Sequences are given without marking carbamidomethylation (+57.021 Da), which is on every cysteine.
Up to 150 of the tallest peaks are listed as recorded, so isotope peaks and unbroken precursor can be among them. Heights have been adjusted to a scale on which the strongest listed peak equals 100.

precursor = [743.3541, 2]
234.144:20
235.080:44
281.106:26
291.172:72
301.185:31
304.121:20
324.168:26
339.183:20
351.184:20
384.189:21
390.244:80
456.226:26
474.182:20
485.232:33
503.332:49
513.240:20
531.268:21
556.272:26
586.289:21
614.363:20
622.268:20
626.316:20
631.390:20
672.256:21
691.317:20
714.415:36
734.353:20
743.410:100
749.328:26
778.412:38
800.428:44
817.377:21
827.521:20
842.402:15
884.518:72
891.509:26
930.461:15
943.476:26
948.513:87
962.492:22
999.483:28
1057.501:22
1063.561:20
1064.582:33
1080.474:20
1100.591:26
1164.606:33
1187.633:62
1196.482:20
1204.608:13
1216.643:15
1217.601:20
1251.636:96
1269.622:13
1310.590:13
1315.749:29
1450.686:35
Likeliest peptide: SM[Oxidation]STDGLM[Oxidation]QLVGSK - 99%
Modifications: oxidation on M2 and oxidation on M8
Error: +5.8 ppm
Cleavages seen: 11 of 13
Order taken from the database: S1-M2, S13-K14
Assignments: {"234.144": "y2", "235.080": "b2", "291.172": "y3", "390.244": "y4", "503.332": "y5", "614.363": "y6-NH3", "626.316": "y12^2", "631.390": "y6", "691.317": "y13-NH3^2", "734.353": "prec-H2O^2", "778.412": "y7", "891.509": "y8", "948.513": "y9", "1063.561": "y10", "1164.606": "y11", "1187.633": "y12-CH4SO", "1251.636": "y12"}

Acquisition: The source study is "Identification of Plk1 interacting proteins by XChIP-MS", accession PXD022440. Sample species: Xenopus laevis. The study asks which chromatin-bound and nuclear proteins interact with Polo-like kinase 1 during unperturbed DNA replication in Xenopus egg extracts. Sperm nuclei replicated in extract for 15 or 60 minutes were cross-linked, their chromatin was sheared, and it was immunoprecipitated with anti-Plk1 or pre-immune control serum before shotgun proteomics. Experimental condition: material: chromatin immunoprecipitate from sperm nuclei replicated in egg extract; extract: formaldehyde cross-linked chromatin immunoprecipitation, in-gel tryptic digest. Digestion was done with trypsin. Tandem mass spectra were obtained on TripleTOF 4600.